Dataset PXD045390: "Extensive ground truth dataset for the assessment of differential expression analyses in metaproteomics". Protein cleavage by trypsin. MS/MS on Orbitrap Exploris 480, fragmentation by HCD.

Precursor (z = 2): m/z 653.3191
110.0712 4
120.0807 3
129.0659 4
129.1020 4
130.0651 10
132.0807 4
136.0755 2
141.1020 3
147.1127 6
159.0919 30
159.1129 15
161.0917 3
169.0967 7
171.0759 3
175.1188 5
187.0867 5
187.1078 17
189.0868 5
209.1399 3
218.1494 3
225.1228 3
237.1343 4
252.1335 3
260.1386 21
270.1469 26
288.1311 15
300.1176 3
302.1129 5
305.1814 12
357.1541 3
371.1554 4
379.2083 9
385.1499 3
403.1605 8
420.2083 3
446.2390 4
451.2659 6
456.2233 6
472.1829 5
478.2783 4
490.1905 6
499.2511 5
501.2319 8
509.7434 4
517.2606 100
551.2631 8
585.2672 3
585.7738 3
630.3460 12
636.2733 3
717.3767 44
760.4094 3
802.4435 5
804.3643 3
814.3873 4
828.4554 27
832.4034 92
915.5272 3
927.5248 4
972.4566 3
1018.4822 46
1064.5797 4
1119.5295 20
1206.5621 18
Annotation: [(147.1127, "y1"), (218.1494, "y2"), (305.1814, "y3"), (420.2083, "y4"), (517.2606, "y5"), (630.3460, "y6"), (717.3767, "y7"), (832.4034, "y8"), (1018.4822, "y9"), (509.7434, "y9²⁺"), (1119.5295, "y10"), (1206.5621, "y11"), (187.1078, "b2"), (129.1020, "y1-H2O"), (499.2511, "y5-H2O"), (814.3873, "y8-H2O"), (501.2319, "y9-NH3²⁺"), (551.2631, "y10-H2O²⁺"), (169.0967, "b2-H2O"), (270.1469, "b3-H2O"), (456.2233, "b4-H2O"), (159.1129, "a2"), (161.0917, "int. ST-CO"), (171.0759, "int. ST-H2O"), (189.0868, "int. ST"), (260.1386, "int. TW-CO"), (288.1311, "int. TW"), (300.1176, "int. PDS"), (302.1129, "int. WD"), (371.1554, "int. PDSA"), (385.1499, "int. TWD-H2O"), (403.1605, "int. TWD"), (490.1905, "int. STWD"), (159.0919, "imm(W)")]
Best candidate: VSTWDSIPDSAK
Match confidence: 0.99
PTMs: none | Molecular formula: C57H88N14O21 | Matched intensity: 80% | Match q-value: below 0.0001